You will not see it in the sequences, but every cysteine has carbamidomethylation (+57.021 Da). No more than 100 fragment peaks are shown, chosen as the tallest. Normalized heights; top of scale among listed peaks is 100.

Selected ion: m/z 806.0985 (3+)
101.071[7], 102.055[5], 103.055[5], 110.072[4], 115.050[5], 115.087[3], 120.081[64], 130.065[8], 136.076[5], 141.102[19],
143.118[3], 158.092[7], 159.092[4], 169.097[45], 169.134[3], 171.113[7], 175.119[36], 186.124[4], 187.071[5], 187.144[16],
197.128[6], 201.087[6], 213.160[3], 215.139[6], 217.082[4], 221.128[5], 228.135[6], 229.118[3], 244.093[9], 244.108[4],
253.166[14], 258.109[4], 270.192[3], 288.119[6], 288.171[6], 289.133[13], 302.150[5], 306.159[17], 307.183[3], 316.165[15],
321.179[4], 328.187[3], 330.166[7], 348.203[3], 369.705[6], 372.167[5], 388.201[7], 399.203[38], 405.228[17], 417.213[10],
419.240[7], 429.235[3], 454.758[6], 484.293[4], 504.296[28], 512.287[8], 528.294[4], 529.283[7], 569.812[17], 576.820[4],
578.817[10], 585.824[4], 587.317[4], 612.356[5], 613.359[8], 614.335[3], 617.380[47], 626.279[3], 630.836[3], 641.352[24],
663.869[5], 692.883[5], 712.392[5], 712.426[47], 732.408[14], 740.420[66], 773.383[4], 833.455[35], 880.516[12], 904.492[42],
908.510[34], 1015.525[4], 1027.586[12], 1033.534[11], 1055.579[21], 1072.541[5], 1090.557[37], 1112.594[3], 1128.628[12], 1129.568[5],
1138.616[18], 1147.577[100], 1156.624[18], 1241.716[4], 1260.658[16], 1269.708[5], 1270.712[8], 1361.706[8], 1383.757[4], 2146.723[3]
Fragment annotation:
y1+ +R: 175.119
y2+ +M: 306.159
y3+ +V: 405.228
y4+ +V: 504.296
y5+ +I: 617.380
y6+ +D: 732.408
y7+ +T: 833.455
y8+ +A: 904.492
y9+ +E: 1033.534
y10+ +G: 1090.557
y11+ +G: 1147.577
y12+ +L: 1260.658
y12++: 630.836
y13+ +T: 1361.706
b2+ +LR: 270.192
b5+ +GWQ: 641.352
b5++: 321.179
b6+ +V: 740.420
b7++ +P: 419.240
b8+ +A: 908.510
b8++: 454.758
b9+ +F: 1055.579
b9++: 528.294
b10+ +T: 1156.624
b10++: 578.817
b11+ +L: 1269.708
b12++ +G: 663.869
b13+ +G: 1383.757
y1-NH3+: 158.092
y2-NH3+: 289.133
y3-NH3+: 388.201
y9-H2O+: 1015.525
y10-H2O+: 1072.541
y11-H2O+: 1129.568
b2-NH3+: 253.166
b10-H2O+: 1138.616
b10-H2O++: 569.812
a5+: 613.359
a6+: 712.426
a8+: 880.516
a9+: 1027.586
a10+: 1128.628
a11+: 1241.716
internal GG: 115.050
internal PA-CO: 141.102
internal LG-CO: 143.118
internal PA: 169.097
internal VP-CO: 169.134
internal LG: 171.113
internal GE: 187.071
internal TL-CO: 187.144
internal VP: 197.128
internal EA: 201.087
internal IV: 213.160
internal TL: 215.139
internal TD: 217.082
internal QV: 228.135
internal DI: 229.118
internal GGE: 244.093
internal GW: 244.108
internal GEA: 258.109
internal ATD: 288.119
internal PAF: 316.165
internal DIV: 328.187
internal TDI: 330.166
internal GWQ: 372.167
internal PAFT: 417.213
internal TDIV: 429.235
internal PAFTLG: 587.317
imm. Q: 101.071
imm. E: 102.055
imm. F: 120.081
imm. W: 159.092
b11+ iso1: 1270.712
Assignment: LRGWQVPAFTLGGEATDIVVMR
Confidence in the match: high
Mods: none | Theoretical neutral mass: 2415.2733 Da | Bonds covered: 18 of 21 | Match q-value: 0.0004 | Residues whose order the peaks leave open: L1-R2, G3-Q5

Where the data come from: Sample: Escherichia coli. Digestion: trypsin. Note that the instrument was Q Exactive.